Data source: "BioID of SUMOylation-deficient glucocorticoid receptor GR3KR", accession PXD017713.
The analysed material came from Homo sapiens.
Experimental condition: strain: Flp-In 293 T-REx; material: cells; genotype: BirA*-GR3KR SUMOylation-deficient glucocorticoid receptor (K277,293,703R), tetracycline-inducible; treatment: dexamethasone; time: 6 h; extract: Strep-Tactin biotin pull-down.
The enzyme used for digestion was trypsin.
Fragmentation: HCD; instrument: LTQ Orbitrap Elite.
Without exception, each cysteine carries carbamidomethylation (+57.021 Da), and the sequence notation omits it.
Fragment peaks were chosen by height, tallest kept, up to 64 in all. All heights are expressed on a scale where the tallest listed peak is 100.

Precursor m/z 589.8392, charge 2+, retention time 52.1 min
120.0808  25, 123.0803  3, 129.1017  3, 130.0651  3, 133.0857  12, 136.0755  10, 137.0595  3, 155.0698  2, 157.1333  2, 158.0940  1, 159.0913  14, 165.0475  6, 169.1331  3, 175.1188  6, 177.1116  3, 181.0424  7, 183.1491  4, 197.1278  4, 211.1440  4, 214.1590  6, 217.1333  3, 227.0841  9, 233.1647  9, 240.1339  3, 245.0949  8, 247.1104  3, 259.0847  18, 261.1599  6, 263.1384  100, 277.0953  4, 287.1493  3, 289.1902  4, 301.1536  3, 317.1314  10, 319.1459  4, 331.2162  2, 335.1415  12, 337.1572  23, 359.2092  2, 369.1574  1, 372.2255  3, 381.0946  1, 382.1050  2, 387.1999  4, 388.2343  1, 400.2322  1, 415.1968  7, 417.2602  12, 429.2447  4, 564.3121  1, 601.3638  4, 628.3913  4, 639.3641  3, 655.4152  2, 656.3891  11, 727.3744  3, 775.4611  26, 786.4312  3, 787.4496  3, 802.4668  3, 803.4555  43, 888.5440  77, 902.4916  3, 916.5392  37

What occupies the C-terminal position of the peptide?
Phenylalanine (F).

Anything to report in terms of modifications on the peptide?
No, there is none to report.

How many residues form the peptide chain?
Number of residues: 10.

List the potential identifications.
LFRPAAFLPF
Assignment confidence: high

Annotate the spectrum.
120.0808 Imm-F
183.1491 int LP-CO
211.1440 int LP
233.1647 a2
240.1339 int PAA
261.1599 b2
263.1384 y2
387.1999 int PAAF
400.2322 b3-NH3
417.2602 b3
628.3913 a6
639.3641 b6-NH3
656.3891 b6
775.4611 a7
786.4312 b7-NH3
803.4555 b7
888.5440 a8
916.5392 b8

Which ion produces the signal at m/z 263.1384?
The peak at m/z 263.1384 comes from y2, that is, the last 2 residues (PF), charge 1+.

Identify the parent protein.
Sideroflexin-4 (SFXN4, Q6P4A7), residues 107 to 116.

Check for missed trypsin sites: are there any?
None were missed.

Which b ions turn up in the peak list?
b2, b3, b6, b7 and b8.